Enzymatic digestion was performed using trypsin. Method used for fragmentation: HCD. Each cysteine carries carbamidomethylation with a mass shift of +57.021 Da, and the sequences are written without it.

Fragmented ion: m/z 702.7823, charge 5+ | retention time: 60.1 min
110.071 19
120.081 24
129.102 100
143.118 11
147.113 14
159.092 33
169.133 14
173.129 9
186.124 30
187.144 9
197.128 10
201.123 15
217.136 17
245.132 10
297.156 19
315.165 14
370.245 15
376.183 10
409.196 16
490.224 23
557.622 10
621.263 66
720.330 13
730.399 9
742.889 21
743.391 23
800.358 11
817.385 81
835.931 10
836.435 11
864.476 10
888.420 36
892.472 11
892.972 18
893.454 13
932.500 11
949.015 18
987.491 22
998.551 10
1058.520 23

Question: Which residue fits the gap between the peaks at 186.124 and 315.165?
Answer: Observed 129.041, residue mass 129.043, matched to glutamate (E).

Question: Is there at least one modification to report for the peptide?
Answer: No, there is none to report.

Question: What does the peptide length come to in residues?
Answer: The peptide has 31 residues.

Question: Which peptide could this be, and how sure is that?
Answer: GKEVTSKLFDEIHWIIVQSLKAVAPVMNNDK, 0.99

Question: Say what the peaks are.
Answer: y1-H2O = 129.102, y7 = 817.385, y5 = 621.263, y8 = 888.420, W immonium = 159.092, b2 = 186.124, F immonium = 120.081, b13++ iso1 = 743.391, y10 = 1058.520, y4 = 490.224, y9 = 987.491, b13++ = 742.889, H immonium = 110.071, b3-H2O = 297.156, b16++ = 949.015, b15++ iso1 = 892.972, y7++ = 409.196, int KAVA = 370.245, int VT = 201.123, y1 = 147.113, int PV-CO = 169.133, b3 = 315.165, y6 = 720.330, b14++ iso1 = 836.435, b15++ = 892.472, y7-NH3 = 800.358, b17++ = 998.551, y3 = 376.183, b14+++ = 557.622, int PV = 197.128, b14++ = 835.931, b7 = 730.399, int VT-CO = 173.129

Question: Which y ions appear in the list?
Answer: y1, y3, y4, y5, y6, y7, y8, y9 and y10.

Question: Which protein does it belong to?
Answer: Polyglutamylase complex subunit TTLL1 (TTLL1, O95922), residues 274 to 304.

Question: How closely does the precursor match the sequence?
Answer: m/z (calc) = 702.7823; error = 0.0 ppm.